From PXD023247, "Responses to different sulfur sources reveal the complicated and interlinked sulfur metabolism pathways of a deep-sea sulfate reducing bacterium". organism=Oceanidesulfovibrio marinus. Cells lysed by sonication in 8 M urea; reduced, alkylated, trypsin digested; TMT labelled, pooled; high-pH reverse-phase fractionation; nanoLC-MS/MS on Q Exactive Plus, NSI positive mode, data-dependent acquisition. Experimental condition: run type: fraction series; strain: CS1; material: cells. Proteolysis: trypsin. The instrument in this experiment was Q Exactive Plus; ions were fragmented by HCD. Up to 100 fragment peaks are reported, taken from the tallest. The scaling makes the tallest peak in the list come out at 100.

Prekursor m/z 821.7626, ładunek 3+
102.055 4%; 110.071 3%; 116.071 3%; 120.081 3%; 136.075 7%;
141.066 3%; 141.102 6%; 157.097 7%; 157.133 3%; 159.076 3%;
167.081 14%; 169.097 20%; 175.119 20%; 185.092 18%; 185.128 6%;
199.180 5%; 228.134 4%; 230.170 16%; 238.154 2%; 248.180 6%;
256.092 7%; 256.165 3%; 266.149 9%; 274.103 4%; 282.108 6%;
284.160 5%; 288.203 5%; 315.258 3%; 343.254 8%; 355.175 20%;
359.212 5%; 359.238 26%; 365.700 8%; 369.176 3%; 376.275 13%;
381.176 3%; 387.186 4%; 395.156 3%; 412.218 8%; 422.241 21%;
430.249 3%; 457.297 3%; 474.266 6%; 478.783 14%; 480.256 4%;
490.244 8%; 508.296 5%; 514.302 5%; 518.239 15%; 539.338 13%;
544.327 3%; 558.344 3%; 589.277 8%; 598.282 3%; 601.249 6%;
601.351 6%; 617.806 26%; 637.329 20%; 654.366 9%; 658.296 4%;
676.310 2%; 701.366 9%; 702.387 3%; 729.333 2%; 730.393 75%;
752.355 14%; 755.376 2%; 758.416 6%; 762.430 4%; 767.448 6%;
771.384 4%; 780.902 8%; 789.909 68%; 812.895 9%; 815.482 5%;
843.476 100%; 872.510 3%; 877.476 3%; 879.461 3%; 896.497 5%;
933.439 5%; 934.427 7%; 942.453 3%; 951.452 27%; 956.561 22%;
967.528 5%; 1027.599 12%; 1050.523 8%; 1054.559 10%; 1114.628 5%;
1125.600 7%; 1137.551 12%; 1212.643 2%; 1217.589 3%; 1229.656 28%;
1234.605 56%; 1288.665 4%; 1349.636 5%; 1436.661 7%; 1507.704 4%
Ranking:
1. (+229.16)-INSGELIASDPSVQADYDALR - 90%
Mods: a TMT 6/10/11-plex tag on the N-terminus; Theoretical neutral mass: 2462.2492 Da; Mass error: +6.8 ppm; Explained intensity: 62%; Bond coverage: 19 of 20; Neutral mass: 2462.266 Da; Residues whose order the peaks leave open: Q14-A15
Annotation: 102.055 [immonium E]; 136.075 [immonium Y]; 141.066 [internal-AS-H2O]; 157.097 [internal-PS-CO]; 157.133 [internal-IA-CO]; 159.076 [internal-AS]; 167.081 [internal-PS-H2O]; 175.119 [y1]; 185.092 [internal-PS]; 185.128 [internal-IA]; 228.134 [internal-VQ]; 230.170 [whole tag]; 256.092 [internal-SGE-H2O]; 266.149 [internal-PSV-H2O]; 274.103 [internal-SGE]; 284.160 [internal-PSV]; 288.203 [y2]; 315.258 [a1]; 343.254 [b1]; 359.238 [y3]; 387.186 [internal-SGEL]; 412.218 [internal-PSVQ]; 457.297 [b2]; 474.266 [y4]; 544.327 [b3]; 598.282 [internal-PSVQAD]; 601.351 [b4]; 617.806 [y11++]; 637.329 [y5]; 730.393 [b5]; 752.355 [y6]; 815.482 [a6]; 843.476 [b6]; 933.439 [y8-H2O]; 934.427 [y8-NH3]; 951.452 [y8]; 956.561 [b7]; 1027.599 [b8]; 1050.523 [y9]; 1114.628 [b9]; 1137.551 [y10]; 1217.589 [y11-NH3]; 1229.656 [b10]; 1234.605 [y11]; 1349.636 [y12]; 1436.661 [y13]; 1507.704 [y14]